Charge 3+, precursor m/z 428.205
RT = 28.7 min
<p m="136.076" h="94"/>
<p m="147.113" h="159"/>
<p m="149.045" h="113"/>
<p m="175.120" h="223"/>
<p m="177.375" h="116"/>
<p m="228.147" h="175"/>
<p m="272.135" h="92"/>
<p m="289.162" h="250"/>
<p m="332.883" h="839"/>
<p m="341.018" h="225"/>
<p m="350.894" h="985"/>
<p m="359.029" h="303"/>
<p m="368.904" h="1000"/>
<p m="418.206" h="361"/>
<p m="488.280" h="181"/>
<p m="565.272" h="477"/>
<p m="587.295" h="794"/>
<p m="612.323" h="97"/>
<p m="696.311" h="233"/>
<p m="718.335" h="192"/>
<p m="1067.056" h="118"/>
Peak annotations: {"175.120": "y1", "289.162": "y2", "418.206": "y3", "565.272": "y4", "696.311": "y5", "228.147": "b2", "587.295": "b5", "718.335": "b6", "272.135": "y2-NH3"}
Sequences that fit:
  RAPFDMFENR | very high, 99%
Mods: none; Chemical formula: C56H83N17O16S; Theoretical neutral mass: 1281.5924 Da; Bond coverage: 6 of 9; Precursor neutral mass: 1281.593 Da

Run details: Recorded for this sample: organism: Plasmodium falciparum; strain: NF54; extract: streptavidin pull-down of biotinylated proteins; method: nanoLC-MS/MS Orbitrap Exploris 480 DDA positive mode. The proteins were cleaved with trypsin. Peptide fragmentation: HCD.